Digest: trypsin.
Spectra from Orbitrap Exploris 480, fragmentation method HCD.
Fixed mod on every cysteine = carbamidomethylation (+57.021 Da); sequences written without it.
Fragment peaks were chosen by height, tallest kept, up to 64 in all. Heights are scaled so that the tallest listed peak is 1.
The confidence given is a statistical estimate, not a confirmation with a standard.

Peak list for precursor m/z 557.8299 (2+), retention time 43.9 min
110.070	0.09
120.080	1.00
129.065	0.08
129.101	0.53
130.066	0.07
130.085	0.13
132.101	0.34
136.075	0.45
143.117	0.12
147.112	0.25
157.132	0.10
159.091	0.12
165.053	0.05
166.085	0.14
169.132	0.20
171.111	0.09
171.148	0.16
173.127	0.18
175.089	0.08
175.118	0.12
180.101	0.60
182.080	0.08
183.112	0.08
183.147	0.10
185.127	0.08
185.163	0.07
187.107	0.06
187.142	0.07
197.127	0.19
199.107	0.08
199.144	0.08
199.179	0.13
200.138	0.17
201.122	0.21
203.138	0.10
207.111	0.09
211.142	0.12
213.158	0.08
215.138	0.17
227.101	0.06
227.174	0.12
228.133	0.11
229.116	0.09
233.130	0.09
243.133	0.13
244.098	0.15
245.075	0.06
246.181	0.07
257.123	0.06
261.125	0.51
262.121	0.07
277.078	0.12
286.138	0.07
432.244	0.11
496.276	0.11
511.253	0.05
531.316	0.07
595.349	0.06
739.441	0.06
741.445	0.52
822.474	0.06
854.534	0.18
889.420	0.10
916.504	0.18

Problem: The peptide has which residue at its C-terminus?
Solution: Lysine, written K.

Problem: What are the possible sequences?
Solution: IM[Oxidation]IPLVGEVK
Conf.: 99%

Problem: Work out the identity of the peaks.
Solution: 129.101 is y1-H2O, 741.445 is y7, 261.125 is b2, 147.112 is y1, 197.127 is b2-CH4SO, 854.534 is y8, 130.085 is y1-NH3, 432.244 is y4, 233.130 is a2, 531.316 is y5, 246.181 is y2

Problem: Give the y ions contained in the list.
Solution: y1, y2, y4, y5, y7 and y8.

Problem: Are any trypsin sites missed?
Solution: No missed sites.